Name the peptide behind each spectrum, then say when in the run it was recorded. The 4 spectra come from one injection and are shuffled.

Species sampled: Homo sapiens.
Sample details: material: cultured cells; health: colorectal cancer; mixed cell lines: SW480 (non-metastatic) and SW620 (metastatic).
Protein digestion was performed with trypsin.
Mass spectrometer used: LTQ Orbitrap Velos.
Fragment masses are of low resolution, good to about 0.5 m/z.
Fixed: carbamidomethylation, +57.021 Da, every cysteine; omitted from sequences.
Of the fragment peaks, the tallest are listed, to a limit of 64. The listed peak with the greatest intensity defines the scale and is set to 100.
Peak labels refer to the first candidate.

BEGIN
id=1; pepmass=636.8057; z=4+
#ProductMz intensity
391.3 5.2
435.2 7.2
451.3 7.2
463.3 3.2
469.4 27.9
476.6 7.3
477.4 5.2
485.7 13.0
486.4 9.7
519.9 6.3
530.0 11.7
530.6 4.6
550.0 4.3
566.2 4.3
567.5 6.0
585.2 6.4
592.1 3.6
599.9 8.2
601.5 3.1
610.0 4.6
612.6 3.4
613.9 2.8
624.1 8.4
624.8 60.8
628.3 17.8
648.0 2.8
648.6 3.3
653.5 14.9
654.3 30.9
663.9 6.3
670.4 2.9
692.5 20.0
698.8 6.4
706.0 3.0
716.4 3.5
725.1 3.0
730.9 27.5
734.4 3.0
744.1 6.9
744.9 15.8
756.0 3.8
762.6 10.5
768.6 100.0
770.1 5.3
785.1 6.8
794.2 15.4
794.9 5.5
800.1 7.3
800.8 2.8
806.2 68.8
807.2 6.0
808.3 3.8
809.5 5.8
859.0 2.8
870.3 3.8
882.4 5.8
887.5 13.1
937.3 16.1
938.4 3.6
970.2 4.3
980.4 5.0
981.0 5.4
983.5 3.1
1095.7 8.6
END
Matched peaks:
ion	m/z
y3	451.3
b9²⁺ or y13³⁺	530.0
y4	566.2
b5	585.2
y10²⁺	599.9
b10²⁺	610.0
y5	653.5
y16³⁺	654.3
y11²⁺	663.9
y17³⁺	692.5
y18³⁺	730.9
y19³⁺	768.6
y13²⁺	794.2
y20³⁺	806.2
y14²⁺	859.0
b15²⁺	882.4
y15²⁺	887.5
y18²⁺	1095.7
ID: KILDDWGETCKGCAEKSDYIR (secure)
Eluted at 36.5 min

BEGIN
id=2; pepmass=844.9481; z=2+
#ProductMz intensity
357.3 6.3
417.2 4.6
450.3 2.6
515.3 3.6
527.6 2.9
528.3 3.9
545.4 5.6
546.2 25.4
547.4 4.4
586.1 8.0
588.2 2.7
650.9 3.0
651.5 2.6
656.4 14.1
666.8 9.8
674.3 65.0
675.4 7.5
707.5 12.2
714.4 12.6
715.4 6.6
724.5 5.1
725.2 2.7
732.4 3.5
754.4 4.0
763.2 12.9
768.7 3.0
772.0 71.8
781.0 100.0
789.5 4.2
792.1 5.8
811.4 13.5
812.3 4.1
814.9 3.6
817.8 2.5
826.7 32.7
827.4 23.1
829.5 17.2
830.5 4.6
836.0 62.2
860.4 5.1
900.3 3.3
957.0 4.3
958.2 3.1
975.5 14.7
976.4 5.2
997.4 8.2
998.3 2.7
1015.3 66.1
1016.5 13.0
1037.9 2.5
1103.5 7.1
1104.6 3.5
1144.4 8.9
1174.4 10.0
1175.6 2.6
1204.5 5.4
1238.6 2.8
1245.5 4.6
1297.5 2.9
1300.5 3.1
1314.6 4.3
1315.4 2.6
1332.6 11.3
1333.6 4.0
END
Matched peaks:
ion	m/z
b3	357.3
b5	515.3
y4-NH3	528.3
y4	545.4
b6	586.1
y5-H2O	656.4
y12²⁺	666.8
y5	674.3
y5 isotope	675.4
b13²⁺	707.5
b7	714.4
b7 isotope	715.4
y13²⁺	724.5
b14²⁺ or y14-H2O²⁺	772.0
y14²⁺	781.0
y6	789.5
b8-H2O	811.4
b8	829.5
b8 isotope	830.5
parent-H2O²⁺	836.0
y7	860.4
b9	900.3
y8	975.5
y8 isotope	976.4
b10-H2O	997.4
b10	1015.3
y9	1103.5
y9 isotope	1104.6
b11	1144.4
y10	1174.4
y10 isotope	1175.6
y11	1245.5
b12	1300.5
y12-H2O	1314.6
y12-H2O isotope	1315.4
y12	1332.6
y12 isotope	1333.6
ID: KLDSAAKDADERIEK (secure)
Eluted at 15.5 min

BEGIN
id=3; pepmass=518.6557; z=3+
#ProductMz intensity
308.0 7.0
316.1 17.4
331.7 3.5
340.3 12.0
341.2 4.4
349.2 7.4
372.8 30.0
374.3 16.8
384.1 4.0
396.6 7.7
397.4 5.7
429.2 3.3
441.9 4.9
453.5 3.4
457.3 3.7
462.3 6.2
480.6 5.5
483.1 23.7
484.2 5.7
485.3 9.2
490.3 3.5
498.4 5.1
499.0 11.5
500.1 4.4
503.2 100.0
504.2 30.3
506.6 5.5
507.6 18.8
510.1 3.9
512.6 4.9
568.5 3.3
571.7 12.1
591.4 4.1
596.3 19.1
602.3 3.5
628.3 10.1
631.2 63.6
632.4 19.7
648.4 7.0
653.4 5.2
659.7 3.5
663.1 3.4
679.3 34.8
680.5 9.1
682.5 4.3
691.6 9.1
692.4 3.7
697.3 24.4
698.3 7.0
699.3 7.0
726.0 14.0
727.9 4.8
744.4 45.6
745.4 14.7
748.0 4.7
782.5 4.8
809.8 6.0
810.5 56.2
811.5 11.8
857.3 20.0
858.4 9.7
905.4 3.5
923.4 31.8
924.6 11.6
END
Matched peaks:
ion	m/z
y5²⁺	316.1
b6-H2O²⁺	340.3
b6²⁺	349.2
y6²⁺	372.8
y3	374.3
b8²⁺	462.3
b4	483.1
b4 isotope	484.2
y4	503.2
y4 isotope	504.2
b5	596.3
y5	631.2
y5 isotope	632.4
b6	697.3
b6 isotope	698.3
y12²⁺	699.3
y6	744.4
y6 isotope	745.4
b7	810.5
b7 isotope	811.5
y7	857.3
y7 isotope	858.4
b8	923.4
b8 isotope	924.6
ID: RLVNITIIKEQAR (secure)
Eluted at 35.2 min

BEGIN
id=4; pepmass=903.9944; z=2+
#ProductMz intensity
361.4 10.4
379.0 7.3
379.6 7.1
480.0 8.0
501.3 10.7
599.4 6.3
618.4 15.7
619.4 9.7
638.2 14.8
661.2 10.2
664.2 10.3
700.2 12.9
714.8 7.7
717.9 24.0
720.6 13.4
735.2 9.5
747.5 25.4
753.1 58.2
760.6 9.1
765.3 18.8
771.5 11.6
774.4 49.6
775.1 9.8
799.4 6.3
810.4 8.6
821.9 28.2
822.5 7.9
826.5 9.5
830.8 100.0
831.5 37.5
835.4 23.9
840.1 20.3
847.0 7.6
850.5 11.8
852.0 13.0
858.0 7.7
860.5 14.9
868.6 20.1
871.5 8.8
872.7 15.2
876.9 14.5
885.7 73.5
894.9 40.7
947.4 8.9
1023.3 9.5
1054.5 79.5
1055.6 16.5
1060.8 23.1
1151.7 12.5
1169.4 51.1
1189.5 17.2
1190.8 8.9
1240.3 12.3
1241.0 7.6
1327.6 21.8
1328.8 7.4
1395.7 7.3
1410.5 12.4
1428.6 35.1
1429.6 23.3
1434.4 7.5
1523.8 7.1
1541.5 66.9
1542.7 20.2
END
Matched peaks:
ion	m/z
b3	379.0
b4	480.0
y6	618.4
b6	638.2
y13²⁺	664.2
y14²⁺	714.8
b14²⁺	717.9
b7-H2O	735.2
y7	747.5
b7	753.1
y15²⁺	771.5
b15²⁺	774.4
b8	810.4
y16-H2O²⁺	826.5
b16²⁺	830.8
y16²⁺	835.4
y8	860.5
parent-H2O²⁺	894.9
b9	947.4
y10	1054.5
y10 isotope	1055.6
y11	1169.4
b11	1189.5
y12	1240.3
y13	1327.6
y13 isotope	1328.8
y14	1428.6
y14 isotope	1429.6
b14	1434.4
y15-H2O	1523.8
y15	1541.5
ID: HKITSADGHIESSALLK (secure)
Eluted at 25.0 min